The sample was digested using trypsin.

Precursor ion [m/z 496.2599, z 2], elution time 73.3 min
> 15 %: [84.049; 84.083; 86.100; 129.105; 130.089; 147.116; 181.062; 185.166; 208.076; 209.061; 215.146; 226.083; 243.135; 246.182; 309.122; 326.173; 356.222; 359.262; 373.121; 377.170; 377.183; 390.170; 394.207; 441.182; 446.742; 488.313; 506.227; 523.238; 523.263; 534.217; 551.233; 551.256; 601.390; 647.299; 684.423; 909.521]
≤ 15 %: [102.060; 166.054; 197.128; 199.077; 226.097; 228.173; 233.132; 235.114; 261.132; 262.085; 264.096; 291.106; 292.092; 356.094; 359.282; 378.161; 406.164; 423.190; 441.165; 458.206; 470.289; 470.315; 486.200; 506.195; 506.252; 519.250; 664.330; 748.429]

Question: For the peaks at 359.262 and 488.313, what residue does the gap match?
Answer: The gap is 129.051, which matches glutamate (E), residue mass 129.043.

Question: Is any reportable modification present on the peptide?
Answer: Yes, the peptide has oxidation on M3.

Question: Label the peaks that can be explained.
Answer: y2 +VK 246.182 | y3 +L 359.262 | y4 +E 488.313 | y5 +L 601.390 | y6 +M(+15.99) 748.429 | y2-H2O 228.173 | y4-H2O 470.289 | b2-H2O 226.083 | b3-H2O 373.121 | b4-H2O 486.200

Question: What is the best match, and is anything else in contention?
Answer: ENM(+15.99)LELVK - 99%